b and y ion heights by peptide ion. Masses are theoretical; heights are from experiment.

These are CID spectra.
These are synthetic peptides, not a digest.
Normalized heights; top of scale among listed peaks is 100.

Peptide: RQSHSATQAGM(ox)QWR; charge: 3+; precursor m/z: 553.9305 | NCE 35
175.119 6 y1+
181.103 1 y2++
245.132 1 y3++
255.133 11 b4++
285.167 6 b2+
298.649 23 b5++
318.650 3 y4++
334.167 21 b6++
347.160 4 y5++
361.198 14 y2+
372.199 4 b3+
382.679 8 y6++
384.691 31 b7++
446.708 12 y7++
448.720 92 b8++
484.239 72 b9++
489.257 18 y3+
497.232 19 y8++
509.258 33 b4+
512.750 13 b10++
532.751 61 y9++
576.267 6 y10++
586.267 15 b11++
596.290 10 b5+
636.292 16 y4+
644.796 2 y11++
650.297 16 b12++
667.327 27 b6+
688.312 1 y12++
693.314 100 y5+
743.336 20 b13++
752.341 2 y13++
764.351 77 y6+
768.375 15 b7+
892.409 24 y7+
896.433 6 b8+
967.470 1 b9+
993.457 14 y8+
1024.492 1 b10+
1064.494 3 y9+
1151.526 1 y10+
1171.527 1 b11+

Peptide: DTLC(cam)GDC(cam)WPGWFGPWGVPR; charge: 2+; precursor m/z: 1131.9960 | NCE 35
371.240 1 y3+
428.262 5 y4+
490.197 1 b4+
547.218 1 b5+
551.285 1 y9++
614.341 2 y5+
628.322 1 y11++
662.245 3 b6+
711.394 10 y6+
768.415 54 y7+
801.377 1 y13++
822.276 5 b7+
915.484 37 y8+
967.417 13 y16++
1008.355 42 b8+
1023.959 9 y17++
1074.483 4 y18++
1101.563 10 y9+
1105.408 9 b9+
1158.584 5 y10+
1162.429 3 b10+
1255.637 100 y11+
1348.509 19 b11+
1441.716 11 y12+
1495.577 23 b12+
1552.598 6 b13+
1601.747 5 y13+
1649.651 1 b14+
1716.774 1 y14+
1773.795 3 y15+
1835.730 2 b15+
1892.752 2 b16+
1933.826 1 y16+
1991.820 13 b17+

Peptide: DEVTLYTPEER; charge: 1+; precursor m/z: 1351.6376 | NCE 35
433.204 1 y3+
445.193 1 b4+
530.257 6 y4+
558.277 1 b5+
631.305 3 y5+
721.340 1 b6+
794.368 3 y6+
822.388 1 b7+
907.452 5 y7+
919.441 1 b8+
1008.500 3 y8+
1048.483 1 b9+
1107.568 38 y9+
1177.526 1 b10+
1236.611 100 y10+

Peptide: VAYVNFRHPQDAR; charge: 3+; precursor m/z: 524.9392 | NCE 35
171.113 4 b2+
175.119 2 y1+
181.095 1 y3++
245.124 1 y4++
246.156 34 y2+
293.651 11 y5++
334.176 6 b3+
361.183 2 y3+
362.180 1 y6++
425.732 1 b7++
433.245 2 b4+
440.231 6 y7++
489.242 13 y4+
494.262 8 b8++
513.765 8 y8++
547.287 1 b5+
570.786 20 y9++
586.294 6 y5+
606.817 1 b10++
620.321 22 y10++
664.331 100 b11++
694.356 3 b6+
699.849 1 b12++
701.852 77 y11++
723.353 1 y6+
737.371 28 y12++
850.457 1 b7+
879.454 3 y7+
987.516 5 b8+
1084.569 1 b9+
1212.627 1 b10+

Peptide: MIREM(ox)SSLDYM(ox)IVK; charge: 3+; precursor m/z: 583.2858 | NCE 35
201.120 3 b3++
245.132 5 b2+
246.181 5 y2+
265.641 1 b4++
335.186 4 y5++
339.159 8 b5++
359.265 5 y3+
382.675 5 b6++
392.699 5 y6++
401.233 6 b3+
426.191 23 b7++
449.241 15 y7++
482.733 27 b8++
492.757 7 y8++
506.301 10 y4+
530.276 6 b4+
536.273 5 y9++
540.247 39 b9++
621.778 4 b10++
669.364 35 y5+
674.312 4 y11++
677.311 12 b5+
695.296 12 b11++
751.838 9 b12++
752.363 57 y12++
764.343 9 b6+
784.391 100 y6+
801.372 35 b13++
808.905 32 y13++
851.375 21 b7+
897.475 45 y7+
964.459 5 b8+
984.507 6 y8+
1071.539 4 y9+
1079.486 2 b9+
1242.549 1 b10+
1389.585 1 b11+

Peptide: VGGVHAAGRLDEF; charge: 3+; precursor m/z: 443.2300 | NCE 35
157.097 2 b2+
166.086 5 y1+
214.119 1 b3+
225.627 2 b5++
261.145 1 b6++
295.129 1 y2+
296.664 1 b7++
313.187 1 b4+
325.174 1 b8++
368.685 1 y6++
403.225 1 b9++
404.203 1 y7++
410.156 1 y3+
450.246 1 b5+
459.767 1 b10++
508.251 4 y9++
517.281 5 b11++
521.283 1 b6+
523.240 1 y4+
557.786 1 y10++
581.802 33 b12++
586.296 30 y11++
592.320 1 b7+
614.807 100 y12++
649.342 1 b8+
679.341 1 y5+
736.362 3 y6+
805.443 1 b9+
807.400 3 y7+
878.437 2 y8+
1015.496 1 y9+

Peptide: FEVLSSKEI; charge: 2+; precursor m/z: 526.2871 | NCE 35
261.145 6 y2+
277.118 88 b2+
282.155 2 y5++
376.187 62 b3+
388.232 6 y7++
389.239 9 y3+
396.219 2 b7++
460.740 30 b8++
476.271 28 y4+
489.271 36 b4+
563.304 85 y5+
576.303 14 b5+
663.335 5 b6+
676.388 80 y6+
775.456 100 y7+
791.430 20 b7+
904.499 4 y8+
920.472 34 b8+

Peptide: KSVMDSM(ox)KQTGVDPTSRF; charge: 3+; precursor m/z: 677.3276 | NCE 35
205.113 1 y3++
216.134 1 b2+
281.139 1 b5++
304.164 2 y5++
315.203 1 b3+
322.187 1 y2+
361.677 1 y6++
398.172 1 b7++
409.219 2 y3+
411.211 1 y7++
446.243 5 b4+
462.220 1 b8++
490.246 1 y9++
510.267 3 y4+
526.249 8 b9++
554.275 4 y10++
561.270 11 b5+
576.773 10 b10++
605.284 6 b11++
607.320 100 y5+
618.323 4 y11++
648.302 3 b6+
654.818 18 b12++
691.840 1 y12++
712.331 62 b13++
722.347 25 y6+
735.356 16 y13++
760.858 2 b14++
792.870 8 y14++
795.338 6 b7+
811.382 1 b15++
821.415 7 y7+
858.390 15 y15++
878.437 21 y8+
907.924 12 y16++
923.432 11 b8+
951.440 47 y17++
979.484 21 y9+
1051.491 2 b9+
1107.543 3 y10+
1152.539 1 b10+
1209.560 1 b11+
1235.638 1 y11+
1308.629 1 b12+
1382.673 1 y12+
1423.656 1 b13+
1520.708 1 b14+
1584.732 1 y14+

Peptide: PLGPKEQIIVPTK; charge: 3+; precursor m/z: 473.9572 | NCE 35
147.113 2 y1+
173.110 1 y3++
211.144 12 b2+
222.644 1 y4++
247.160 1 b5++
248.160 1 y2+
268.166 3 b3+
279.186 1 y5++
311.682 1 b6++
335.729 1 y6++
345.213 26 y3+
365.218 1 b4+
375.711 4 b7++
399.758 1 y7++
432.253 9 b8++
444.282 19 y4+
464.279 3 y8++
488.795 5 b9++
493.313 3 b5+
528.327 4 y9++
538.329 7 b10++
557.366 25 y5+
576.853 11 y10++
586.856 1 b11++
605.364 100 y11++
622.356 1 b6+
637.379 2 b12++
661.906 53 y12++
670.450 8 y6+
750.414 6 b7+
798.508 2 y7+
863.499 6 b8+
927.551 2 y8+
976.583 2 b9+
1055.646 1 y9+
1075.651 2 b10+

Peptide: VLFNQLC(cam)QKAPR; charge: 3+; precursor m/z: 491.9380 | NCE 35
172.108 1 y3++
175.119 1 y1+
213.160 10 b2+
236.156 1 y4++
272.172 1 y2+
300.185 1 y5++
343.209 1 y3+
360.228 2 b3+
380.200 5 y6++
436.742 6 y7++
471.304 2 y4+
474.271 4 b4+
500.771 1 y8++
557.793 13 y9++
566.303 1 b9++
599.362 1 y5+
602.330 2 b5+
631.327 100 y10++
650.348 1 b11++
687.869 6 y11++
715.414 1 b6+
759.393 1 y6+
872.477 1 y7+
875.444 1 b7+

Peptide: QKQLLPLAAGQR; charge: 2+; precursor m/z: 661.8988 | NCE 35
257.161 2 b2+
303.178 1 y2+
308.182 1 y6++
360.199 3 y3+
385.219 5 b3+
411.266 1 b7++
413.251 1 y8++
431.236 5 y4+
446.784 1 b8++
469.793 1 y9++
482.303 2 b9++
498.303 3 b4+
502.273 4 y5+
597.870 6 y11++
611.388 14 b5+
615.357 2 y6+
708.440 1 b6+
712.410 100 y7+
821.524 1 b7+
825.494 18 y8+
892.561 2 b8+
938.578 15 y9+
963.599 1 b9+
1020.620 1 b10+
1066.637 23 y10+
1148.679 1 b11+
1194.732 1 y11+

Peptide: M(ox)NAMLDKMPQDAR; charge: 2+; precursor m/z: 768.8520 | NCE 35
246.156 40 y2+
262.086 1 b2+
333.123 4 b3+
359.171 2 y6++
361.183 5 y3+
423.219 1 y7++
464.163 8 b4+
476.208 5 b8++
489.242 5 y4+
524.735 3 b9++
537.274 5 y9++
577.247 13 b5+
586.294 100 y5+
638.313 6 y11++
646.278 33 b11++
692.274 37 b6+
695.334 19 y12++
717.335 50 y6+
820.369 8 b7+
845.430 50 y7+
951.410 38 b8+
960.457 32 y8+
1048.462 1 b9+
1073.541 17 y9+
1176.521 2 b10+
1204.581 1 y10+
1275.618 1 y11+
1291.548 78 b11+
1362.585 6 b12+
1389.661 4 y12+

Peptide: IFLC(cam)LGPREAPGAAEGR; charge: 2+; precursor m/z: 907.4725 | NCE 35
261.160 6 b2+
361.183 3 y3+
364.688 1 y8++
374.244 9 b3+
429.209 1 y9++
432.220 9 y4+
479.271 2 b8++
503.257 7 y5+
507.260 3 y10++
534.274 14 b4+
555.786 15 y11++
560.279 10 y6+
579.310 3 b10++
584.297 17 y12++
640.839 30 y13++
647.359 8 b5+
656.348 3 b12++
657.331 94 y7+
704.380 7 b6+
720.854 9 y14++
727.385 2 b14++
728.369 100 y8+
777.396 20 y15++
791.906 4 b15++
801.433 3 b7+
820.417 3 b16++
857.411 32 y9+
957.534 18 b8+
1013.512 1 y10+
1086.576 66 b9+
1110.565 3 y11+
1157.614 74 b10+
1167.587 4 y12+
1254.666 2 b11+
1280.671 2 y13+
1311.688 10 b12+
1382.725 21 b13+
1453.762 18 b14+
1553.785 1 y15+
1582.805 98 b15+
1639.826 17 b16+